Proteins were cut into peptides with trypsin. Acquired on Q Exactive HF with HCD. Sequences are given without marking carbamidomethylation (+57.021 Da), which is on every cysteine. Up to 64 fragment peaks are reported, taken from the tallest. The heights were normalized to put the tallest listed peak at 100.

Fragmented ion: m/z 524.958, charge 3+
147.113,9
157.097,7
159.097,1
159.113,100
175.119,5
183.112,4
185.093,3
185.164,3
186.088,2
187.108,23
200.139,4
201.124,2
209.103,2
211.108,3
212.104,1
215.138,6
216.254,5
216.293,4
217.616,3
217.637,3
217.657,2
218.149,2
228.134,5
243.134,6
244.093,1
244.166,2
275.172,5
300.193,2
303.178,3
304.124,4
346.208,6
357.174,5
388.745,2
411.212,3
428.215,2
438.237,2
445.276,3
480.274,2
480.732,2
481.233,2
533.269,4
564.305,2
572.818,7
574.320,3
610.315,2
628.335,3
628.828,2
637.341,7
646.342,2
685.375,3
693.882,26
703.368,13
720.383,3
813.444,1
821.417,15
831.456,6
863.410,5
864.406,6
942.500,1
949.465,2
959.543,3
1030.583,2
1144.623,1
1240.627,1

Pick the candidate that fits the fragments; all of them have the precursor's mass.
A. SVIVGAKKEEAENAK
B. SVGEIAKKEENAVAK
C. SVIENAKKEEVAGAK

C.

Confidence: very strong, 99%
Fragment ions:
y1 147.11
y2 218.15
y3 275.17
y4 346.21
y5 445.28
y6 574.32
y7 703.37
y8 831.46
y9 959.54
y9^2 480.27
y10 1030.58
y11 1144.62
y11^2 572.82
y12^2 637.34
y13^2 693.88
b2 187.11
b3 300.19
y2-H2O 200.14
y2-NH3 201.12
y8-H2O 813.44
y11-NH3^2 564.31
y12-H2O^2 628.34
y12-NH3^2 628.83
y13-NH3^2 685.38
a2 159.11
int NA 186.09
int IE-CO 215.14
int VAG 228.13
int IE 243.13
int EN 244.09
int IEN 357.17
int IENA 428.22